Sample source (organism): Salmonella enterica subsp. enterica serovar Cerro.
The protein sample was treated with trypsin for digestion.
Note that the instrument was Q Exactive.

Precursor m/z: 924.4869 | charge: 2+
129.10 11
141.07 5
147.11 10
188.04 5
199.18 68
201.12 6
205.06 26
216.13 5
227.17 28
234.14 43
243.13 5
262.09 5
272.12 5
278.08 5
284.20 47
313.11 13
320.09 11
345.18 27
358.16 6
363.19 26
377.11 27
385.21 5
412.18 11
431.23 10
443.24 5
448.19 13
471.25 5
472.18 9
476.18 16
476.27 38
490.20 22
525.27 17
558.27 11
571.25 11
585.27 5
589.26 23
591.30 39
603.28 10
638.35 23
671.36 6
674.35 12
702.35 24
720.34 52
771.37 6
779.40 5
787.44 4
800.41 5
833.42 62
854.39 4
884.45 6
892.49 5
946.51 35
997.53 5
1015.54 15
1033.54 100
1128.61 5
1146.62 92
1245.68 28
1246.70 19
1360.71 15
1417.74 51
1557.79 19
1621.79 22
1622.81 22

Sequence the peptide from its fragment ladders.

Precursor record: m/z 924.4869 | charge 2+ | neutral mass 1846.959 Da.

In the y series, reading runs from the C-terminus and begins at water plus a proton (19.018):
y1 147.11: +128.09 = K
y2 234.14: +87.03 = S
y3 363.19: +129.05 = E
y4 476.27: +113.08 = L/I
y5 591.30: +115.03 = D
y6 720.34: +129.04 = E
y7 833.42: +113.08 = L/I
y8 946.51: +113.09 = L/I
y9 1033.54: +87.03 = S
y10 1146.62: +113.08 = L/I
y11 1245.68: +99.06 = V
y12 1360.71: +115.03 = D
y13 1417.74: +57.03 = G
y15 1621.79: +204.05 = a mass that would fit C + T, or G + M(+15.99)
From the end of the y ladder to the whole peptide (MH+): 226.18 = possibly L/I + L/I

b series (read from the N-terminus; start 1.007, a proton):
b2 227.17: +226.16 = possibly L/I + L/I
b3 284.20: +57.03 = G
b4 431.23: +147.03 = M(+15.99)
b6 603.28: +172.05 = a mass that would fit D + G
b7 702.35: +99.07 = V
b ion 1015.54: +313.19 = a gap that this step does not resolve

Putting the steps together: [226.16]GM(ox)GDVLSLLEDLESK. This is not a full sequence. L = Leu or Ile.

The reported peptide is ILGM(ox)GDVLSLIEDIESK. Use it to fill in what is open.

Gap 226.16 -> IL (226.168)
Whole peptide: calculated 1846.960 Da, measured 1846.959.

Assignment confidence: firm
Fragment ions: 147.11 -> y1 | 234.14 -> y2 | 363.19 -> y3 | 476.27 -> y4 | 591.30 -> y5 | 720.34 -> y6 | 833.42 -> y7 | 946.51 -> y8 | 1033.54 -> y9 | 1146.62 -> y10 | 1245.68 -> y11 | 1360.71 -> y12 | 1417.74 -> y13 | 1621.79 -> y15 | 227.17 -> b2 | 284.20 -> b3 | 431.23 -> b4 | 603.28 -> b6 | 702.35 -> b7 | 1015.54 -> b10 | 129.10 -> y1-H2O | 216.13 -> y2-H2O | 345.18 -> y3-H2O | 1128.61 -> y10-H2O | 1557.79 -> y15-CH4SO | 585.27 -> b6-H2O | 638.35 -> b7-CH4SO | 884.45 -> b9-H2O | 997.53 -> b10-H2O | 199.18 -> a2 | 674.35 -> a7 | 892.49 -> precursor-CH4SO²⁺ | 201.12 -> int(LS) | 205.06 -> int(GM(ox)) | 243.13 -> int(IE) | 262.09 -> int(GM(ox)G) | 272.12 -> int(GDV) | 320.09 -> int(M(ox)GD) | 358.16 -> int(IED) | 377.11 -> int(GM(ox)GD) | 385.21 -> int(GDVL) | 471.25 -> int(LIED)